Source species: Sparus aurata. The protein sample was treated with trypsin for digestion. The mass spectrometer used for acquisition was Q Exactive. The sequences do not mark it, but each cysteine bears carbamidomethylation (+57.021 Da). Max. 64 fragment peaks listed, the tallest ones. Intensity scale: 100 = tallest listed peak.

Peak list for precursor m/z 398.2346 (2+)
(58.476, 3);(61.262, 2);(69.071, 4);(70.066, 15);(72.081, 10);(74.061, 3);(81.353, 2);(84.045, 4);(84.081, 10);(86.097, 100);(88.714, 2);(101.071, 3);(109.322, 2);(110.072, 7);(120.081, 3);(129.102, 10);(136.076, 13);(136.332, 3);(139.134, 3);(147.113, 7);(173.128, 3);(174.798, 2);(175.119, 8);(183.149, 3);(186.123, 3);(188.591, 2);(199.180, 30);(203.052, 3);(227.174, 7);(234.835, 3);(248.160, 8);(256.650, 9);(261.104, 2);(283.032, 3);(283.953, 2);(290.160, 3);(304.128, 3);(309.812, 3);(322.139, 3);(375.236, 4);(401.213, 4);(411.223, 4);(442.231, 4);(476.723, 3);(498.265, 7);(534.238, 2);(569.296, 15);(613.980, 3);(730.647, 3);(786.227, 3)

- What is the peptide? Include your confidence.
  LLASYTK 0.98

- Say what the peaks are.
  74.06 imm. T
84.08 imm. K-NH3
86.10 imm. L/I
129.10 y1-H2O
136.08 imm. Y
147.11 y1
199.18 a2
227.17 b2
248.16 y2
304.13 int ASY-H2O
322.14 int ASY
411.22 y3
569.30 y5